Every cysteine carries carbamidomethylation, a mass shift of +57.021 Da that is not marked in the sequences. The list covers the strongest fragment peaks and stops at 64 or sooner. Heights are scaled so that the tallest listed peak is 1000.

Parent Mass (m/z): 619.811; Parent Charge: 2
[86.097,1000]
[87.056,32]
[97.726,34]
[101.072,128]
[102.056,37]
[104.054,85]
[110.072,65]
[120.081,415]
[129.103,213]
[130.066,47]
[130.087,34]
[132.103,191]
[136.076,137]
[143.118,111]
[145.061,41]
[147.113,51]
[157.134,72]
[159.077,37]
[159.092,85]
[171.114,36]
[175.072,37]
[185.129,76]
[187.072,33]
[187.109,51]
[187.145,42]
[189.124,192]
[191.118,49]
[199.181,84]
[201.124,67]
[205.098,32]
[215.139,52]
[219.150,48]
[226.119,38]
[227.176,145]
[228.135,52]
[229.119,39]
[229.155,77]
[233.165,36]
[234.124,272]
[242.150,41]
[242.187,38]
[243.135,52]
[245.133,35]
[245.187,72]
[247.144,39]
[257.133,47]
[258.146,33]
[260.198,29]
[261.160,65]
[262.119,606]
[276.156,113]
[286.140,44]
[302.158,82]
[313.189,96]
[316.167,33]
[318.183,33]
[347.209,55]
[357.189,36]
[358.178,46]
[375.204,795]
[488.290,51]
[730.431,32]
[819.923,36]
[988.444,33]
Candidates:
1) ALQYWSDVSGL (confidence 0.55)
Observed mass: 1237.607 Da
Peak labels:
ion	m/z
imm L/I	86.10
imm Q	101.07
y1	132.10
imm Y	136.08
a2	157.13
imm W	159.09
y2-H2O	171.11
b2	185.13
y2	189.12
y3-H2O	258.15
y3	276.16
b3	313.19

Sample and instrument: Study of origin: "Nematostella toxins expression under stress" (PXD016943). The specimen is from Nematostella vectensis. The sample was digested using trypsin. Precursors were fragmented using HCD; instrument: Q Exactive.